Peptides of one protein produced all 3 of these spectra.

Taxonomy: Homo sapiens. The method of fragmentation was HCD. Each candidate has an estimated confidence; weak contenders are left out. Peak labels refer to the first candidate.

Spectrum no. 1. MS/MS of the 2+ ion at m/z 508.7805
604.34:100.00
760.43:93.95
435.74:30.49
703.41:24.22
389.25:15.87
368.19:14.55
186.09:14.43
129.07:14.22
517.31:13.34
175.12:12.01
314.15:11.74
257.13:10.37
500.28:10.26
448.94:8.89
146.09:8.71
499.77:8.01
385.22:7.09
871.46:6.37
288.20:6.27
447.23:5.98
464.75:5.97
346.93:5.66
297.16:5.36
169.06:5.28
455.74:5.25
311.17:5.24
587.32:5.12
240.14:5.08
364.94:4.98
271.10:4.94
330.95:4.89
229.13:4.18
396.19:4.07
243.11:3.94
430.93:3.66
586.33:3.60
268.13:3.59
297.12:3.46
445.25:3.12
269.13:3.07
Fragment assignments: 604.34 [y5]; 760.43 [y7]; 435.74 [y8-H2O++]; 703.41 [y6]; 389.25 [y3]; 186.09 [GQ internal]; 129.07 [b2]; 517.31 [y4]; 175.12 [y1]; 314.15 [b4]; 257.13 [b3]; 499.77 [precursor-H2O++]; 871.46 [y8-NH3]; 288.20 [y2]; 464.75 [y9-NH3++]; 587.32 [y5-NH3]; 229.13 [a3]; 396.19 [b5-NH3]; 243.11 [GQG internal]; 586.33 [y5-H2O]; 297.12 [b4-NH3]
Candidate peptides:
* AGQGVSQTLR (prob. 99%)

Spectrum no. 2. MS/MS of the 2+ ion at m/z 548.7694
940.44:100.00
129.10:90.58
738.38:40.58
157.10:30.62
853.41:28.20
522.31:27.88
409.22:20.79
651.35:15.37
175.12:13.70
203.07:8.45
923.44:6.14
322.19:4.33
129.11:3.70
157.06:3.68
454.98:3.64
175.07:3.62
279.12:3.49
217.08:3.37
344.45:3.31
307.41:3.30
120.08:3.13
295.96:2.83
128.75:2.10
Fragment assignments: 940.44 [y8]; 129.10 [a2]; 738.38 [y6]; 157.10 [b2]; 853.41 [y7]; 522.31 [y4]; 409.22 [y3]; 651.35 [y5]; 175.12 [y1]; 203.07 [SD internal]; 322.19 [y2]; 175.07 [SD-CO internal]; 217.08 [SE internal]; 120.08 [imm. F]
Candidate peptides:
* GVSDSELSFR (prob. 99%)

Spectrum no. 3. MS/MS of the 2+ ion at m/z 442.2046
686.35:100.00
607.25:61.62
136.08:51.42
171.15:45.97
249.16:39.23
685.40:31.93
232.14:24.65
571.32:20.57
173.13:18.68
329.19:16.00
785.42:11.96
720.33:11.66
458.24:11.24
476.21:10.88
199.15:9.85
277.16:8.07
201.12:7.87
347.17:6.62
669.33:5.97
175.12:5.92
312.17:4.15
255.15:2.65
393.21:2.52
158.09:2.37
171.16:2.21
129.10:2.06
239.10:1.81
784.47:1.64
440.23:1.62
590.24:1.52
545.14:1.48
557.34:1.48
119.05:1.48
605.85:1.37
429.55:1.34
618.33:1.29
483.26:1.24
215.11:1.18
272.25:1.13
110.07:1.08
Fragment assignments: 607.25 [y5]; 136.08 [imm. Y]; 249.16 [a2]; 232.14 [y2]; 720.33 [y6]; 476.21 [y4]; 277.16 [b2]; 347.17 [y3]; 175.12 [y1]; 158.09 [y1-NH3]; 215.11 [y2-NH3]
Candidate peptides:
* YLMEDGR (prob. 99%)

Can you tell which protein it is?
LIM/homeobox protein Lhx4 (LHX4, Q969G2).

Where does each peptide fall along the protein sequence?
YLMEDGR (131-137), GVSDSELSFR (250-259), AGQGVSQTLR (344-353).

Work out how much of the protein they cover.
They cover 27 of 390 residues (7%).